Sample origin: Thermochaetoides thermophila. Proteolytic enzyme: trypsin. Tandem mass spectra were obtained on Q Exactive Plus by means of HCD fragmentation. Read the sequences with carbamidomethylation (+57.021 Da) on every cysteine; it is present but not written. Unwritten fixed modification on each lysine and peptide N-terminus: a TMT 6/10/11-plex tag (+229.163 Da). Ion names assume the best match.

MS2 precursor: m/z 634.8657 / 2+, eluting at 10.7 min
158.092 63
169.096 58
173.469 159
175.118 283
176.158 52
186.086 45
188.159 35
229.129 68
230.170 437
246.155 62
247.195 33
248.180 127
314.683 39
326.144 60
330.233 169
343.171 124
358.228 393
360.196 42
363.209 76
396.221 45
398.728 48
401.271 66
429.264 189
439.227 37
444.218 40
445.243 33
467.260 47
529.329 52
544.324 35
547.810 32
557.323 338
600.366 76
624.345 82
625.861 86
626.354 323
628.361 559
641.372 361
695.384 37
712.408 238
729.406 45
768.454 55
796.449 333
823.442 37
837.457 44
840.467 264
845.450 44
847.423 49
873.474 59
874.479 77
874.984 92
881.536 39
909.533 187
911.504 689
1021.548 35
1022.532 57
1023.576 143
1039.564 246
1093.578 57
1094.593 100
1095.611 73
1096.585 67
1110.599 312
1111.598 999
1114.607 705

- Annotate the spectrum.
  {"y1 +R": 175.118, "y2 +A": 246.155, "y3 +N": 360.196, "y5 +AL": 544.324, "y6 +P": 641.372, "y7 +A": 712.408, "y8 +Q": 840.467, "y9 +A": 911.504, "b1 +Q": 358.228, "b2 +A": 429.264, "b3 +Q": 557.323, "b4 +A": 628.361, "b6 +PA": 796.449, "b7 +L": 909.533, "b8 +N": 1023.576, "y1-NH3": 158.092, "y2-NH3": 229.129, "y3-NH3": 343.171, "y6-NH3": 624.345, "y7-NH3": 695.384, "y8-NH3": 823.442, "a1": 330.233, "a2": 401.271, "a3": 529.329, "a4": 600.366, "a6": 768.454, "a7": 881.536, "prec-H2O^2": 625.861, "prec-NH3^2": 626.354, "internal AP": 169.096, "internal NA": 186.086, "internal PALN": 396.221, "internal PALNA": 467.260, "tag ion": 230.170}

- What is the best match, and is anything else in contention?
    QAQAPALNAR	confident, 99%

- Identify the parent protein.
  SWR1-complex protein 3 domain-containing protein (CTHT_0018040, G0S2Q0, Chaetomium thermophilum), residues 502 to 511.